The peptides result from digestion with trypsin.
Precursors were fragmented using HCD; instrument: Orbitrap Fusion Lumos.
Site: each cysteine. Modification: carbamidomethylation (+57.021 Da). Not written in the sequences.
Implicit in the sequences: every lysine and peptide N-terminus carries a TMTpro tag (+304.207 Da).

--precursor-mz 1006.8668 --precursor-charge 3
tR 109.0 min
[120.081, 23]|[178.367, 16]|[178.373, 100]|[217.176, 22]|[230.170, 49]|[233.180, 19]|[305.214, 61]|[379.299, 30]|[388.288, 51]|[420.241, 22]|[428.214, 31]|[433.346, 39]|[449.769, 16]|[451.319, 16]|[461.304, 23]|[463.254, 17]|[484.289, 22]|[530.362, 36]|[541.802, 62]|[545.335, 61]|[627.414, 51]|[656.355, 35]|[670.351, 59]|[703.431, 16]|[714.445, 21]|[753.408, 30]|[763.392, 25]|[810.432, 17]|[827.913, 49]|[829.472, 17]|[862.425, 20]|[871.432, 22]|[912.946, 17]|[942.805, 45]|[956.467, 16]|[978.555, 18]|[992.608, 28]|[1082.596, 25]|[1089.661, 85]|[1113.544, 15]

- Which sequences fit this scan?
  #1 DKDDQEWESTSPPKPTVF (high, 99%)

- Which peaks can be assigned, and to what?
  - Imm-F, 120.081
- tag ion, 305.214
- b(1), 420.241
- y(4), 463.254
- b(3)++, 484.289
- internal-PK, 530.362
- b(4)++, 541.802
- y(7)++, 545.335
- internal-PPK, 627.414
- b(6)++, 670.351
- internal-SPPK, 714.445
- b(7)++, 763.392
- b(8)++, 827.913
- b(9)-H2O++, 862.425
- b(9)++, 871.432
- b(10)-H2O++, 912.946
- b(11)-H2O++, 956.467
- y(6), 992.608
- b(4), 1082.596
- y(7), 1089.661